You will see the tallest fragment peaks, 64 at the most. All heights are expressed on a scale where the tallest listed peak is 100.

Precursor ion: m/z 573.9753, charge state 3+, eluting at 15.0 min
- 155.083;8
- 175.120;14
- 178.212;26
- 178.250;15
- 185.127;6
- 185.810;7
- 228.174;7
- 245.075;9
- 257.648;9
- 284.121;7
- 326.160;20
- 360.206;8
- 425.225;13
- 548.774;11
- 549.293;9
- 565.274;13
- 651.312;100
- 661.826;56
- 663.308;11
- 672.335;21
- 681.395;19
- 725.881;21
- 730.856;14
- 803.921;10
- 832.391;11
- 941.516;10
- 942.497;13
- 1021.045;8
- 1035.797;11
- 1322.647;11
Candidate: IGVKPEGPYKPESYR
P(correct): 0.99
Monoisotopic mass: 1718.8992 Da
Mass error: +2.8 ppm
Order not shown by the fragments: G2-V3, P5-E6, P8-Y9, P11-Y14
Fragment annotation: 175.12 y1, 651.31 y5, 326.16 y5++, 548.77 y9++, 1322.65 y11, 661.83 y11++, 725.88 y12++, 803.92 y14++, 681.40 b7, 941.52 b9, 155.08 int GP, 228.17 int VK, 672.34 int PEGPYK

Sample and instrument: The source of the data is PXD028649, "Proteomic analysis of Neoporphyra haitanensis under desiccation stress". Taxon: Pyropia haitanensis. Recorded for this sample: material: thalli; treatment: desiccation to 5% relative water content. Digestion was done with trypsin. MS instrument: Orbitrap Fusion Lumos | fragmentation: HCD.